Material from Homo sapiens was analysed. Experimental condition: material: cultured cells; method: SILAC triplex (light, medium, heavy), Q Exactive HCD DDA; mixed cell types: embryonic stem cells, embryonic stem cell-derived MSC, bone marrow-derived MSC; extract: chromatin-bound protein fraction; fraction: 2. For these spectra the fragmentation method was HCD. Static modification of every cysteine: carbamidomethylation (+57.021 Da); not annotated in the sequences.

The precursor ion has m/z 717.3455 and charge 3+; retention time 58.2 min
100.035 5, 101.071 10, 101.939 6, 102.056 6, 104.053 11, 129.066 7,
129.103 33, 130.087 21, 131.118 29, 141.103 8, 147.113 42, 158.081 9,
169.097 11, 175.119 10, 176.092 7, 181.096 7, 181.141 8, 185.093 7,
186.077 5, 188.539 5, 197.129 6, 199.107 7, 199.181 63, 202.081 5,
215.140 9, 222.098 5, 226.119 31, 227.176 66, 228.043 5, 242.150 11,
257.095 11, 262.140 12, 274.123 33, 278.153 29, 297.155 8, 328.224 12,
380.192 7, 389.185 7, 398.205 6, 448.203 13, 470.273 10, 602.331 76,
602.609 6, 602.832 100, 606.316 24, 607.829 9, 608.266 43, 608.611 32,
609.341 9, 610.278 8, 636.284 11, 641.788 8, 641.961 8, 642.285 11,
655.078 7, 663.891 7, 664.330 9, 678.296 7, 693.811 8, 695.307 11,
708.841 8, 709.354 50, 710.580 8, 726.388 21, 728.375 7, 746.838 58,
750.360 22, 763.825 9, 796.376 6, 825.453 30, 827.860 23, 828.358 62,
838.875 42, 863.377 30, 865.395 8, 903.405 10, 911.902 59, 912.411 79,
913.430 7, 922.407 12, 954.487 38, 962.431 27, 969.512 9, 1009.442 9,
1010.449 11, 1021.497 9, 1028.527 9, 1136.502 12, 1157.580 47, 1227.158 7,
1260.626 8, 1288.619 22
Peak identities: y1 (147.113) | y2 (262.140) | y4 (448.203) | y7 (750.360) | y8 (865.395) | y9 (922.407) | y10 (1009.442) | y17^2+ (763.825) | y19^2+ (827.860) | y20^2+ (863.377) | y21^2+ (911.902) | y22^2+ (962.431) | b2 (227.176) | b3 (328.224) | y1-H2O (129.103) | y1-NH3 (130.087) | y21-NH3^2+ (903.405) | y23-NH3^2+ (1010.449) | a2 (199.181) | internal GSG (202.081) | internal PAG (226.119) | internal PAGA (297.155) | internal PAGAT (398.205) | Imm-E (102.056) | y21^2+ M+1 (912.411)
Candidate peptides: {"LLTPAGATGSGGGTSGDSSKGEDK": "99%"}
Modified residues: none
Chemical formula: C86H144N26O38
Explained intensity: 35%
Bond coverage: 12 of 23
Source protein: Regulator of nonsense transcripts 3B (UPF3B, Q9BZI7)
Protein's organism: Homo sapiens
Stretches of unproven order: G6-A7, T8-T14, S18-K20, G21-E22